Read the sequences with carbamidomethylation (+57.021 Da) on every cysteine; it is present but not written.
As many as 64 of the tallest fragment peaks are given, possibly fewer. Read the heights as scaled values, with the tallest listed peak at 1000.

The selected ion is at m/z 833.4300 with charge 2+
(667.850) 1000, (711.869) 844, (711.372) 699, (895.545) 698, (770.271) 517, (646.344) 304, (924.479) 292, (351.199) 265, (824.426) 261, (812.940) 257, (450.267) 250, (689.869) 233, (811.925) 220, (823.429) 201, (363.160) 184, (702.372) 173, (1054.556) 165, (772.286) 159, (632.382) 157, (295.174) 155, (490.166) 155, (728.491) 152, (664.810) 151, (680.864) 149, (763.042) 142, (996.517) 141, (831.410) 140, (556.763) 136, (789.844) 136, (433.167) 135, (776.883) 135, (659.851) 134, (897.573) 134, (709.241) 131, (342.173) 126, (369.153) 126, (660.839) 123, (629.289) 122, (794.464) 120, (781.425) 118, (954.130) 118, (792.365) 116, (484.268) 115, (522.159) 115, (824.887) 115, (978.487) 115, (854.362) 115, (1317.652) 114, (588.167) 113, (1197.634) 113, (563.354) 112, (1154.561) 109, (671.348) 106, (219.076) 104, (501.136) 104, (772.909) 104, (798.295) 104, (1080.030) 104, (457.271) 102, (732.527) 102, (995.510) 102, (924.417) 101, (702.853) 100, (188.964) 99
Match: IMSPAK[Carbamyl]ATEMLVFGK
Reliability: fairly high, 90%
Modified residues: carbamylation on K6; Formula: C74H124N18O21S2; Share of listed intensity explained: 40%; Bond coverage: 9 of 14; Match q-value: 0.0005; Order not shown by the fragments: P4-K6, E9-M10, F13-K15
Peak annotations: 667.850 is y12^2, 711.869 is y13^2 M+1, 711.372 is y13^2, 924.479 is y8, 351.199 is y3, 824.426 is precursor-H2O^2, 450.267 is y4, 823.429 is y7, 702.372 is y13-H2O^2, 433.167 is internal ATEM, 776.883 is y14^2, 978.487 is y9-NH3, 1317.652 is y12-NH3, 563.354 is y5, 671.348 is b6, 995.510 is y9, 702.853 is y13-NH3^2

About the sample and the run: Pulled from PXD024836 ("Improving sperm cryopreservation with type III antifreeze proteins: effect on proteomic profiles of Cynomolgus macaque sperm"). Conditions of this sample: organism: Macaca fascicularis; material: sperm. Digestion enzyme: trypsin. Instrument for these spectra: timsTOF Pro.